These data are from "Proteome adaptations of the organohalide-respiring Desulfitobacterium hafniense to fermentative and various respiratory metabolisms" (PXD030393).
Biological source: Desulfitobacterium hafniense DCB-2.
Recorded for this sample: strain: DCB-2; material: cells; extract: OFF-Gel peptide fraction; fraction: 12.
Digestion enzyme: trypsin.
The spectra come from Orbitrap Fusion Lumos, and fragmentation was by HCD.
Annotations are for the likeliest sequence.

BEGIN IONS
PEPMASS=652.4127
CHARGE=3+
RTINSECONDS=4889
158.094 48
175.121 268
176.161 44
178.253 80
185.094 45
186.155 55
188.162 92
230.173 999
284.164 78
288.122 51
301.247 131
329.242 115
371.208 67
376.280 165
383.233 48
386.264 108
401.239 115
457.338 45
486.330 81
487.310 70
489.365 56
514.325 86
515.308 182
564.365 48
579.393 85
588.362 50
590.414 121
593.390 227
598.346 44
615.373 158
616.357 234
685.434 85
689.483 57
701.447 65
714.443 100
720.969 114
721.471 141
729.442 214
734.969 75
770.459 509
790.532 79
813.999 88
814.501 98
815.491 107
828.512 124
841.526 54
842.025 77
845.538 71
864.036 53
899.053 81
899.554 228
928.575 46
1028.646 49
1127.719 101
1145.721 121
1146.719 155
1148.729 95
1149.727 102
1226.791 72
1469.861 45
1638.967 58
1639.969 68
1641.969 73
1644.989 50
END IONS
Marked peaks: 175.121 -> y1 +R | 770.459 -> y7 | 1127.719 -> y8 +K[TMT6plex] | 564.365 -> y8^2+ | 1226.791 -> y9 +V | 720.969 -> y11^2+ +TI | 813.999 -> y13^2+ +GE | 329.242 -> b1 +[TMT6plex]-V | 386.264 -> b2 +G | 515.308 -> b3 +E | 616.357 -> b4 +T | 729.442 -> b5 +I | 828.512 -> b6 +V | 593.390 -> b7^2+ +K[TMT6plex] | 685.434 -> b9^2+ +PS | 734.969 -> b10^2+ +V | 841.526 -> b12^2+ +VN | 158.094 -> y1-17 | 371.208 -> y3-17 | 598.346 -> b4-18 | 301.247 -> a1 | 487.310 -> a3 | 588.362 -> a4 | 701.447 -> a5 | 284.164 -> internal PSV | 288.122 -> internal GET | 383.233 -> internal PSVV | 230.173 -> cleaved tag | 721.471 -> y11^2+ 13C | 814.501 -> y13^2+ 13C | 842.025 -> b12^2+ 13C
Ranking: {"[TMT6plex]-VGETIVK[TMT6plex]PSVVNVR": "confident"}
Modified residues: a TMT 6/10/11-plex tag on the N-terminus and a TMT 6/10/11-plex tag on K7
Chemical formula: C82[13C]8H157N21[15N]2O24
Precursor error: +9.3 ppm
From protein: YbbR family protein (Dhaf_0833, B8FX10)
Organism: Desulfitobacterium hafniense